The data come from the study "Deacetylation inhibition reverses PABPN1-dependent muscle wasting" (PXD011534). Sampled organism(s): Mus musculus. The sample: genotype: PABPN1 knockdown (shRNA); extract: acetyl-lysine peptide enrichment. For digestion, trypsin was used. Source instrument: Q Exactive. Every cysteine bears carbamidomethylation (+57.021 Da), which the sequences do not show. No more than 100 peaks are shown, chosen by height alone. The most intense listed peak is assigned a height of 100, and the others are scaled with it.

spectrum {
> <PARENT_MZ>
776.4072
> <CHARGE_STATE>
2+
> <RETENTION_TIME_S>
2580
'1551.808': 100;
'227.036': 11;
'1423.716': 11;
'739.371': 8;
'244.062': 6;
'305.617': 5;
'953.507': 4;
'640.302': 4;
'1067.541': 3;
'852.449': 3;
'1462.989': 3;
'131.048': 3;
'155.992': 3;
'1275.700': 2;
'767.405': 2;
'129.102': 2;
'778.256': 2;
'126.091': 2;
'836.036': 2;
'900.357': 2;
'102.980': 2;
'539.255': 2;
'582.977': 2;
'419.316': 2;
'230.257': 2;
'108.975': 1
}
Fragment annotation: 539.255 is y(4); 640.302 is y(5) +T; 739.371 is y(6) +V; 852.449 is y(7) +I; 953.507 is y(8) +T; 1067.541 is y(9) +N; 1423.716 is y(12) +GEK(+42.01); 767.405 is p-H2O^2; 1551.808 is p; 126.091 is K(ac)-NH3 immonium
Suggested sequence: KGEK(+42.01)NTIVTSYNR (98%)
Precursor mass error: -3.5 ppm
Cleavages seen: 7 of 12
Organism: Mus musculus